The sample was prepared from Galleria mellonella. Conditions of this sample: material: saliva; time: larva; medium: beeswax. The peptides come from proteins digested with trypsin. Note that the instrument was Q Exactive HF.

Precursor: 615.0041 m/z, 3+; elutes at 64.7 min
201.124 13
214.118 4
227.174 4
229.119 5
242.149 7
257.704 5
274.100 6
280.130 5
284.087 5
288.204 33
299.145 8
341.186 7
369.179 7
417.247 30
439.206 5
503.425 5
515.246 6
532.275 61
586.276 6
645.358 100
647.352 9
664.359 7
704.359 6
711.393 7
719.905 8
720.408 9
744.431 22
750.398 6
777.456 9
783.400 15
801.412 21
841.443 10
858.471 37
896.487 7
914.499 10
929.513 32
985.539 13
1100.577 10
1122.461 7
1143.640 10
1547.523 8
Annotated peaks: 288.20 = y2+, 417.25 = y3+, 532.28 = y4+, 645.36 = y5+, 744.43 = y6+, 858.47 = y7+, 929.51 = y8+, 1143.64 = y10+, 274.10 = b3+, 515.25 = b5+, 801.41 = b7+, 914.50 = b8+, 985.54 = b9+, 841.44 = y7-NH3+, 719.91 = y12-H2O++, 369.18 = b4-H2O+, 783.40 = b7-H2O+, 896.49 = b8-H2O+, 201.12 = internal-SI, 214.12 = internal-NV, 229.12 = internal-ID, 242.15 = internal-IQ, 720.41 = y12-H2O++ iso1
Ranked matches:
1) ADSIQK(+57.02)TIANVIDEIR (0.70)